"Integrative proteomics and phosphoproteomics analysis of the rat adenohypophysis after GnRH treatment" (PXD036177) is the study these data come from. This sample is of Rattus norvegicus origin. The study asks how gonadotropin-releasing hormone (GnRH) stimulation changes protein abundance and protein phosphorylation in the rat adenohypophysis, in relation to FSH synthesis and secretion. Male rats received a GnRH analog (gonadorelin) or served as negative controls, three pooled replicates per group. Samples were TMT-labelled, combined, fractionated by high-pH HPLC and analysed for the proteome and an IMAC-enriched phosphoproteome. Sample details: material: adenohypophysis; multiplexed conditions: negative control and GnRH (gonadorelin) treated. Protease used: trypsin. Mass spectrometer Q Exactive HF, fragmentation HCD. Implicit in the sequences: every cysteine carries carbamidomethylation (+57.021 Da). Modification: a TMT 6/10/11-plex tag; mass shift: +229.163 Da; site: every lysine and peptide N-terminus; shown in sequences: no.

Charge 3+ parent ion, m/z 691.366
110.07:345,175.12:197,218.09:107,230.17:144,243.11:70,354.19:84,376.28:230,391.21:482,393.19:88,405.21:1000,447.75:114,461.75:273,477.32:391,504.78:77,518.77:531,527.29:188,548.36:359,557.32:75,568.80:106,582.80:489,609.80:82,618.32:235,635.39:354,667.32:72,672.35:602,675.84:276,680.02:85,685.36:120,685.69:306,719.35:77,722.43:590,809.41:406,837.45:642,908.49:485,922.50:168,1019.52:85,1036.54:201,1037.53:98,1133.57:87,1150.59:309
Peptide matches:
- AQQDHLNQADSSATK 99%
Modifications: only the fixed ones | Share of listed intensity explained: 85% | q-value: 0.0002 | Precursor neutral mass: 2071.076 Da | Order not fixed by the main ion series: A1-Q3
Ions assigned:
110.07:345 = Imm-H,175.12:197 = unassigned,218.09:107 = unassigned,230.17:144 = intact tag,243.11:70 = NQ internal,354.19:84 = unassigned,376.28:230 = y1,391.21:482 = unassigned,393.19:88 = unassigned,405.21:1000 = b5(2+),447.75:114 = unassigned,461.75:273 = b6(2+),477.32:391 = y2,504.78:77 = unassigned,518.77:531 = b7(2+),527.29:188 = unassigned,548.36:359 = y3,557.32:75 = b3,568.80:106 = unassigned,582.80:489 = b8(2+),609.80:82 = b9-NH3(2+),618.32:235 = b9(2+),635.39:354 = y4,667.32:72 = b10-NH3(2+),672.35:602 = b4,675.84:276 = b10(2+),680.02:85 = unassigned,685.36:120 = precursor-H2O(3+),685.69:306 = precursor-NH3(3+),719.35:77 = b11(2+),722.43:590 = y5,809.41:406 = b5,837.45:642 = y6,908.49:485 = y7,922.50:168 = b6,1019.52:85 = b7-NH3,1036.54:201 = b7,1037.53:98 = unassigned,1133.57:87 = y9-NH3,1150.59:309 = y9